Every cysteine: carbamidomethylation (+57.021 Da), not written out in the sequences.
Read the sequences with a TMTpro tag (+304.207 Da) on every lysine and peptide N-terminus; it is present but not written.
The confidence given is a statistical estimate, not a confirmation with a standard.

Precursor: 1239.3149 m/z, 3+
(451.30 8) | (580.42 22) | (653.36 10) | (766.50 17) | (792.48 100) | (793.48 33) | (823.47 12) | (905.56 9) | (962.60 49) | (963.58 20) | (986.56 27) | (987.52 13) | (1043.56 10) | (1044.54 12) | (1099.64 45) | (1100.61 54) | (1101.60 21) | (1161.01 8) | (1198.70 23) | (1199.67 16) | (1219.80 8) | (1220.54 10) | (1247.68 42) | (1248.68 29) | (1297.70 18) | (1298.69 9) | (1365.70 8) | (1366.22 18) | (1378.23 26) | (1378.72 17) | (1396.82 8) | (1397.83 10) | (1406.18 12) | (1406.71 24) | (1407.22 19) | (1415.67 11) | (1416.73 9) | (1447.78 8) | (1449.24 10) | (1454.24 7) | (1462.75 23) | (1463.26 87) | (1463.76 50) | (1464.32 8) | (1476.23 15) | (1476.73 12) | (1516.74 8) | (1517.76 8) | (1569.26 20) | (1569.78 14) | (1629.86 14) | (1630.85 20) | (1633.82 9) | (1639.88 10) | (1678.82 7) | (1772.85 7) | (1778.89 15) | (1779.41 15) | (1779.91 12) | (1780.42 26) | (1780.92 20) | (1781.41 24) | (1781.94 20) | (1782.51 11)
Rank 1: SNFLGYGGFPATICTSVNEVVVHGIPDEK - very high, 99%
PTMs: only the fixed ones
Molecular formula: C155[13C]14H261N37[15N]4O50S
Precursor mass error: +0.4 ppm
Backbone bonds with an ion: 19 of 28
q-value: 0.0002
Protein: Methionine aminopeptidase (map, A0ABY3WDY3)
Position in protein: 55-83
Taxon: Streptomyces formicae
Peak annotations: y1 = 451.30 | y2 = 580.42 | y4 = 792.48 | y5 = 905.56 | y6 = 962.60 | y7 = 1099.64 | y8 = 1198.70 | y9 = 1297.70 | y10 = 1396.82 | y12 = 1639.88 | y16²⁺ = 1044.54 | y23²⁺ = 1365.70 | y25²⁺ = 1476.23 | b3 = 653.36 | b4 = 766.50 | b5 = 823.47 | b6 = 986.56 | b7 = 1043.56 | b9 = 1247.68 | b11 = 1415.67 | b12 = 1516.74 | b13 = 1629.86 | b19²⁺ = 1161.01 | b24²⁺ = 1406.18 | b25²⁺ = 1462.75 | b27²⁺ = 1569.26 | b14-NH3 = 1772.85 | a9 = 1219.80 | b8 or y17²⁺ = 1100.61 | y4 13C = 793.48 | y6 13C = 963.58 | b6 13C = 987.52 | y8 13C = 1199.67 | b9 13C = 1248.68 | y9 13C = 1298.69 | b11 13C = 1416.73 | b12 13C = 1517.76

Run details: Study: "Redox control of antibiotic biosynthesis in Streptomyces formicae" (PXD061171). The sample was taken from Streptomyces formicae. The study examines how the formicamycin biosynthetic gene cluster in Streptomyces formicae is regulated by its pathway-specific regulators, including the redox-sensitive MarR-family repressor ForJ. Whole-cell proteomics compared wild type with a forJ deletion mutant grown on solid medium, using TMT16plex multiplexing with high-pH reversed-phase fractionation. The sample: material: whole-cell biomass; medium: SFM agar; time: 5 days growth. Proteins were digested with trypsin. Spectra from Orbitrap Eclipse, fragmentation method CID. Expect fragment mass errors of up to 0.5 m/z.